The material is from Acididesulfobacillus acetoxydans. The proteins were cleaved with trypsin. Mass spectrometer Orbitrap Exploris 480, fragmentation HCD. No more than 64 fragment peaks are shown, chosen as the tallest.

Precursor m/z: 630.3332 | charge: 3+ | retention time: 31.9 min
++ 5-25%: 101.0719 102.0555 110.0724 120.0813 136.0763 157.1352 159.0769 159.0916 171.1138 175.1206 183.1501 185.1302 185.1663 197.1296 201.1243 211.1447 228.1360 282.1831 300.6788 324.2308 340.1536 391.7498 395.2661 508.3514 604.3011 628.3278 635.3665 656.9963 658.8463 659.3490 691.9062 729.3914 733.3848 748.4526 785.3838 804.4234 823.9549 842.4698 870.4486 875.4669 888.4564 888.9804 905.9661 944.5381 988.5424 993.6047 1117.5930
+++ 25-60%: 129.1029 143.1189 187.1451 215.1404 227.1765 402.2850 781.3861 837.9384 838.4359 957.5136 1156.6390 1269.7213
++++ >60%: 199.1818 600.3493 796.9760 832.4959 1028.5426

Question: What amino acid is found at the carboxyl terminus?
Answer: K, that is, lysine.

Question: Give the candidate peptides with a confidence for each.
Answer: ITLGGMAQELAASEDVRK
Confidence: 99%

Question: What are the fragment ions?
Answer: 101.0719 [immonium Q] | 102.0555 [immonium E] | 129.1029 [y1-18] | 187.1451 [a2] | 197.1296 [b2-18] | 215.1404 [b2] | 228.1360 [int. LGG] | 402.2850 [y3] | 658.8463 [y12^2] | 659.3490 [y12^2 iso1] | 733.3848 [y6] | 781.3861 [y15^2] | 804.4234 [y7] | 837.9384 [y16^2] | 838.4359 [y16^2 iso1] | 875.4669 [y8] | 888.4564 [y17^2] | 988.5424 [y9] | 1117.5930 [y10]
Further peaks fit a co-eluting peptide: IIAPLLLKADLEPQTVR/3 at m/z 630.72, with 175.1206 [y1] | 227.1765 [b2] | 395.2661 [b4] | 508.3514 [b5] | 600.3493 [y5] | 729.3914 [y6] | 1028.5426 [y9] | 1156.6390 [y10] | 1269.7213 [y11]